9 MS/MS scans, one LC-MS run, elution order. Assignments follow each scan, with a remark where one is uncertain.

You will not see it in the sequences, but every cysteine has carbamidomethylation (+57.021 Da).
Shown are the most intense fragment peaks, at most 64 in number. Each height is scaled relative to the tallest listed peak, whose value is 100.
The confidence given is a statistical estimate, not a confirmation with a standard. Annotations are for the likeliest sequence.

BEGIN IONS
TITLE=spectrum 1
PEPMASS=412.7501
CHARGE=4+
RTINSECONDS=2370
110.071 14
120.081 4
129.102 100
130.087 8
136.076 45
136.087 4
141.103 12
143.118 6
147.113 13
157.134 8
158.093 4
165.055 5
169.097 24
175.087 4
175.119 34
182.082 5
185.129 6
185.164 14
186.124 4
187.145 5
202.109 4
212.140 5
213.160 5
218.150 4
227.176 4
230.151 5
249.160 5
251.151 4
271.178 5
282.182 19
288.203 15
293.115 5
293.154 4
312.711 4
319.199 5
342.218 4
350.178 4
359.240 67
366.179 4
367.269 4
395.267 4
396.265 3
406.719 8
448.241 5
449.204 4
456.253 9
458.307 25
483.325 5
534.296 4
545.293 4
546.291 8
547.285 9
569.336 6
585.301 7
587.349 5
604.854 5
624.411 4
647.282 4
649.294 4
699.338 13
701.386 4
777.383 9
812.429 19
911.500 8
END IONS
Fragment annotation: 129.10 -> y1-H2O; 812.43 -> y7; 282.18 -> internal-PAL; 110.07 -> immonium H; 699.34 -> y6; 147.11 -> y1; 456.25 -> y8 2+; 130.09 -> y1-NH3; 406.72 -> y7 2+; 911.50 -> y8; 585.30 -> y5; 569.34 -> y10 2+; 604.85 -> y11 2+; 448.24 -> y4; 319.20 -> y3; 187.15 -> a2; 350.18 -> y6 2+; 395.27 -> internal-PALL; 293.15 -> y5 2+; 218.15 -> y2; 624.41 -> b6; 312.71 -> b6 2+
Call: ITKPALLVLNHETAK
Estimated confidence: high, 99%
Mods: none | Theoretical neutral mass: 1646.9719 Da

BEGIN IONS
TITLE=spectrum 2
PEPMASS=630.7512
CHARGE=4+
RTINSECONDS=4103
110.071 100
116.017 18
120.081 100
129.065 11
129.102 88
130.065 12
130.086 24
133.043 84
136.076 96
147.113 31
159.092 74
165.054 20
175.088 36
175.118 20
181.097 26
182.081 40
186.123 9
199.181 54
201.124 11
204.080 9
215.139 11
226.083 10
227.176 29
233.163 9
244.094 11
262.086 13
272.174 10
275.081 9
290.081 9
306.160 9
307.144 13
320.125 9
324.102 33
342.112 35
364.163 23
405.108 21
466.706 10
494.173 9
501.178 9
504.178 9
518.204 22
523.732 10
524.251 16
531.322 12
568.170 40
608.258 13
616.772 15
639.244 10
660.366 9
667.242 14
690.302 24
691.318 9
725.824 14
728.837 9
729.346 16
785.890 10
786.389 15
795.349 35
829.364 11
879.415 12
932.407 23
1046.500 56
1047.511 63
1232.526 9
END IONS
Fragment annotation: 110.07 -> immonium H; 120.08 -> immonium F; 136.08 -> immonium Y; 129.10 -> y1-H2O; 133.04 -> immonium C(cam); 159.09 -> immonium W; 568.17 -> b4; 795.35 -> y7; 324.10 -> b2; 147.11 -> y1; 130.09 -> y1-NH3; 690.30 -> y11 2+; 932.41 -> y8; 364.16 -> y3; 405.11 -> internal-CED; 616.77 -> y10 2+; 667.24 -> b5; 725.82 -> y12 2+; 262.09 -> internal-CT; 307.14 -> y2; 608.26 -> y10-NH3 2+; 244.09 -> internal-NE; 215.14 -> internal-TL; 466.71 -> y8 2+; 523.73 -> y9 2+; 226.08 -> internal-NE-H2O; 639.24 -> a5; 1232.53 -> y10; 290.08 -> internal-CE; 504.18 -> internal-CEDV
Call: YCEDVNECAFWNHGCTLGCK
Estimated confidence: high, 99%
Mods: only the fixed ones | Theoretical neutral mass: 2518.9763 Da

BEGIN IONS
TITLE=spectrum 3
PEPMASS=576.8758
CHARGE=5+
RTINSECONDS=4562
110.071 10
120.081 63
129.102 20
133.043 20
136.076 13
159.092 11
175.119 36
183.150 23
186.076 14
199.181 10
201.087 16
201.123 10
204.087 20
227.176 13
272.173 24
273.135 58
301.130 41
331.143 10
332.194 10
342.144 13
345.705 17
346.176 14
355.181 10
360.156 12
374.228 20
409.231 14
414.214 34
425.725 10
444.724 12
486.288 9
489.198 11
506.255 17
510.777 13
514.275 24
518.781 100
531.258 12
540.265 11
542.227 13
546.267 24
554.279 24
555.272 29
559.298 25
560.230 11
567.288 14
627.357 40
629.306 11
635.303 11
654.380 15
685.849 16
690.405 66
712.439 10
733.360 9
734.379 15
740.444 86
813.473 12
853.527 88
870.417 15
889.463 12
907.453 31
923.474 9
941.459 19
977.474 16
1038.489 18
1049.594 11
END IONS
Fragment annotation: 120.08 -> immonium F; 129.10 -> y1-H2O; 506.26 -> y6; 685.85 -> b11 2+; 136.08 -> immonium Y; 635.30 -> y7; 629.31 -> b10 2+; 332.19 -> y4; 110.07 -> immonium H
Call: LEKEIETYHNLLEGGQEDFESSGAGK
Estimated confidence: low, 60%

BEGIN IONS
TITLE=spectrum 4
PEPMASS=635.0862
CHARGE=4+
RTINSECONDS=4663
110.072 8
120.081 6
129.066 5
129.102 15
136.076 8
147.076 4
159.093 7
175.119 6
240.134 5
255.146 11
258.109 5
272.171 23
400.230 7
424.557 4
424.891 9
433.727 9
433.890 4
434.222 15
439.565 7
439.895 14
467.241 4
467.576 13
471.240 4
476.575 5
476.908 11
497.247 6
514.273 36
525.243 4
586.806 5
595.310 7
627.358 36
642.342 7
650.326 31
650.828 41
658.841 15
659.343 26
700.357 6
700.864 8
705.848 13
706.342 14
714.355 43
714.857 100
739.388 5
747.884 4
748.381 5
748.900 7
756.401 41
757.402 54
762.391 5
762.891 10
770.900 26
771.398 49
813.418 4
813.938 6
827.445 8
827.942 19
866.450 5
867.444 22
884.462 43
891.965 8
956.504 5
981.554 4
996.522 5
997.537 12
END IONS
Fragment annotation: 757.40 -> y12 2+; 714.36 -> b12 2+; 884.46 -> y7; 650.83 -> b11 2+ isotope; 756.40 -> y6; 627.36 -> y5; 514.27 -> y4; 650.33 -> b11 2+; 770.90 -> b13 2+; 272.17 -> y2; 867.44 -> y7-NH3; 434.22 -> y7-NH3 2+; 705.85 -> b12-NH3 2+; 997.54 -> y8; 255.15 -> y2-NH3; 433.73 -> y7-H2O 2+; 110.07 -> immonium H; 827.45 -> b14 2+; 400.23 -> y3; 748.90 -> y12-NH3 2+; 175.12 -> y1; 497.25 -> y4-NH3; 120.08 -> immonium F; 762.39 -> b13-NH3 2+; 866.45 -> y7-H2O; 258.11 -> internal-QE; 476.58 -> b12 3+; 433.89 -> b11 3+; 147.08 -> a2
Call: SSEKELHRGFQQLLQELNQPR
Estimated confidence: high, 99%
Mods: none | Theoretical neutral mass: 2536.3146 Da

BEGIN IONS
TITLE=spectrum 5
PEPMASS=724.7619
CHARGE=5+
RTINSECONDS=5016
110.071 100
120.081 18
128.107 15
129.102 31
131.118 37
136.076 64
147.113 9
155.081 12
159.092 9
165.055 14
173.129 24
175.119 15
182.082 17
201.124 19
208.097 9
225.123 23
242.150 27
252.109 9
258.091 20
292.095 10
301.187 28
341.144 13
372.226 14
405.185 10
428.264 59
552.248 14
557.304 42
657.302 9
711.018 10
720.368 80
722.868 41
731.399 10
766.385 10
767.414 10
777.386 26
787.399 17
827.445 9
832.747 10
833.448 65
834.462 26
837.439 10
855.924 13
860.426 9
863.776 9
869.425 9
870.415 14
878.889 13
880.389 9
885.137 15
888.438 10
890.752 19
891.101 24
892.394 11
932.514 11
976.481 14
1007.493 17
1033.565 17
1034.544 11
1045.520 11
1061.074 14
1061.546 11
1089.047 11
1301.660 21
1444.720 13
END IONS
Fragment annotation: 110.07 -> immonium H; 720.37 -> y6; 833.45 -> y7; 136.08 -> immonium Y; 428.26 -> y4; 557.30 -> y5; 722.87 -> y13 2+; 777.39 -> b23 3+; 173.13 -> a2; 258.09 -> internal-PC; 201.12 -> b2; 120.08 -> immonium F; 1033.57 -> y9; 175.12 -> y1; 976.48 -> b19 2+; 870.42 -> y16 2+; 1444.72 -> y13; 155.08 -> internal-GP; 932.51 -> y8; 766.39 -> y14 2+; 657.30 -> b6
Call: VTM(ox)ATHPDGFRLEGPLAAAHSPGPCTVLYEGPVR
Estimated confidence: fairly high, 90%
Mods: oxidation on M3 | Theoretical neutral mass: 3618.7712 Da

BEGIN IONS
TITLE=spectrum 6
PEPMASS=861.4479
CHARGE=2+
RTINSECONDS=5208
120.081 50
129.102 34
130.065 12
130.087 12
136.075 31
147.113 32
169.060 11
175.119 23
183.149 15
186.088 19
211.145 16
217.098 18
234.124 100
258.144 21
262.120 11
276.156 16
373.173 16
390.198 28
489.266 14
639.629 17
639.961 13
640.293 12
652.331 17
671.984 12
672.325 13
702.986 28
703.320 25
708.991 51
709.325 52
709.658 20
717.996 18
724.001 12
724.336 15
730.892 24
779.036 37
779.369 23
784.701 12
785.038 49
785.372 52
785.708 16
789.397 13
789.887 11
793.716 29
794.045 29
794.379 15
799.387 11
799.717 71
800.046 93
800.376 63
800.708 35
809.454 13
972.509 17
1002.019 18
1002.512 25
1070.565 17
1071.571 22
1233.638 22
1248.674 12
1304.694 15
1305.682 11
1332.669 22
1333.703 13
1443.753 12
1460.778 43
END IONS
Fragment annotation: 234.12 -> a2; 120.08 -> immonium F; 1460.78 -> y12; 129.10 -> y1-H2O; 147.11 -> y1; 136.08 -> immonium Y; 390.20 -> y3; 730.89 -> y12 2+; 1233.64 -> b10; 1071.57 -> b9 isotope; 258.14 -> y2-H2O; 652.33 -> y5; 1070.57 -> b9; 276.16 -> y2; 373.17 -> y3-NH3; 489.27 -> y4; 1443.75 -> y12-NH3; 130.09 -> y1-NH3; 262.12 -> b2
Call: NFPDLDRIVYVNEK
Estimated confidence: high, 99%
Mods: none | Theoretical neutral mass: 1720.8784 Da

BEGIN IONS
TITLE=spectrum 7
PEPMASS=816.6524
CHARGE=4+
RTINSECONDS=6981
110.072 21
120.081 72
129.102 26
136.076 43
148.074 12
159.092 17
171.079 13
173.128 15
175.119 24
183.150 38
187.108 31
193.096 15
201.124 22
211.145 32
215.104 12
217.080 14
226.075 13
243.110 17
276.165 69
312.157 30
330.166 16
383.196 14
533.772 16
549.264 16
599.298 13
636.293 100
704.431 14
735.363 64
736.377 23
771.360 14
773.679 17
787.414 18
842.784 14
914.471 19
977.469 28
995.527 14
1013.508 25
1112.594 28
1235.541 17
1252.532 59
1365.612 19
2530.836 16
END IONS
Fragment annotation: 636.29 -> y6; 120.08 -> immonium F; 276.17 -> y2; 735.36 -> y7; 1252.53 -> y11; 183.15 -> internal-PL-CO; 211.15 -> internal-PL; 187.11 -> internal-VS; 312.16 -> b3-H2O; 1112.59 -> b11; 977.47 -> y9; 1013.51 -> b10; 175.12 -> y1; 201.12 -> internal-SL; 1365.61 -> y12; 914.47 -> b9; 787.41 -> b16 2+; 243.11 -> internal-NQ; 330.17 -> b3; 549.26 -> y5; 173.13 -> internal-SL-CO; 995.53 -> b10-H2O; 217.08 -> b2
Call: ESLLDGGNKVVISGFGDPLICDNQVSTGDTR
Estimated confidence: fairly high, 90%
Mods: only the fixed ones | Theoretical neutral mass: 3262.5776 Da

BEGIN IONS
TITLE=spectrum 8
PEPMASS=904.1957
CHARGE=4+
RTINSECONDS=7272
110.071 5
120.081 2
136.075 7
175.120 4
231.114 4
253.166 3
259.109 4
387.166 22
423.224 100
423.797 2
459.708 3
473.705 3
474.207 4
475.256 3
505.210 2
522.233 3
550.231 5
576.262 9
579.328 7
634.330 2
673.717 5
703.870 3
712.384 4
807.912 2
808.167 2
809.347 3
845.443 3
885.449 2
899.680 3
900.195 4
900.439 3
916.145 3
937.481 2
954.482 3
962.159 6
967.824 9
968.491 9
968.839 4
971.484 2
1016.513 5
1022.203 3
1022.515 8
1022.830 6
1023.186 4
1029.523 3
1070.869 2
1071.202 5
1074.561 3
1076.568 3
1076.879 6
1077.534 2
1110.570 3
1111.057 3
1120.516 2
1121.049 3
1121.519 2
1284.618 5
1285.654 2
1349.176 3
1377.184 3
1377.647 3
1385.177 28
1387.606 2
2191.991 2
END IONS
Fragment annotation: 423.22 -> y7 2+; 1385.18 -> b23 2+; 387.17 -> b3; 967.82 -> y25 3+; 576.26 -> y5; 136.08 -> immonium Y; 579.33 -> internal-PLDRP; 550.23 -> b4; 231.11 -> a2; 175.12 -> y1; 712.38 -> y12 2+; 259.11 -> b2; 845.44 -> y7; 703.87 -> y12-NH3 2+; 475.26 -> y12 3+; 899.68 -> p-H2O 4+; 1022.20 -> y26 3+; 1110.57 -> y19 2+; 522.23 -> a4; 634.33 -> y11 2+; 120.08 -> immonium F; 885.45 -> b22 3+
Call: (pyro)-QFQYYGYNAYLSDRLPLDRPLPDLRPSGCR
Estimated confidence: fairly high, 90%
Mods: cyclisation to pyroglutamate on the N-terminus | Theoretical neutral mass: 3612.7572 Da

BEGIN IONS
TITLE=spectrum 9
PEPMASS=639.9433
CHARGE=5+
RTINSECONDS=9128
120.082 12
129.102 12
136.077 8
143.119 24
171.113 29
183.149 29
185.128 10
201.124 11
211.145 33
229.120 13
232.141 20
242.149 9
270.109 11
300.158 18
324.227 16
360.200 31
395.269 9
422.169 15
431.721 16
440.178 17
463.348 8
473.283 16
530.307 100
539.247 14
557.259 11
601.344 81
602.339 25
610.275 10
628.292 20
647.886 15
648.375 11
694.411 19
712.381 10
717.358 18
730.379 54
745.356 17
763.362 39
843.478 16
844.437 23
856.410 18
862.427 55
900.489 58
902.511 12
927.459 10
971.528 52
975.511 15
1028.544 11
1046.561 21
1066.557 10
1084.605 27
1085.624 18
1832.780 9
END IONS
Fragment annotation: 530.31 -> y5; 601.34 -> y6; 900.49 -> y9; 862.43 -> b8; 730.38 -> y7; 971.53 -> y10; 763.36 -> b7; 211.15 -> internal-PL; 360.20 -> y3; 183.15 -> internal-PL-CO; 171.11 -> internal-VA; 1084.61 -> y11; 143.12 -> internal-VA-CO; 844.44 -> b8-H2O; 1046.56 -> b10; 232.14 -> y2; 300.16 -> internal-AVE; 745.36 -> b7-H2O; 324.23 -> internal-PLL; 843.48 -> y8; 431.72 -> b8 2+; 473.28 -> y4; 647.89 -> y13 2+; 975.51 -> b9; 229.12 -> internal-VE; 201.12 -> internal-TV; 270.11 -> internal-PDG; 557.26 -> internal-PDGSTV; 1028.54 -> b10-H2O; 185.13 -> internal-LA; 1066.56 -> y22-H2O 2+; 712.38 -> y7-H2O; 395.27 -> internal-PLLA; 242.15 -> internal-LQ; 136.08 -> immonium Y
Call: EGKEYGVVLAPDGSTVAVEPLLAGLEAGLQGR
Estimated confidence: fairly high, 90%
Mods: none | Theoretical neutral mass: 3194.6823 Da

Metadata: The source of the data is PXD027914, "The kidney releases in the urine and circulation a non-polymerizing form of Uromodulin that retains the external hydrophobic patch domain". Species: Homo sapiens. Sample details: material: urine; method: Orbitrap Exploris 480, FAIMS 3 compensation voltages, 180 min gradient. The sample was digested using trypsin. Frag. method: HCD.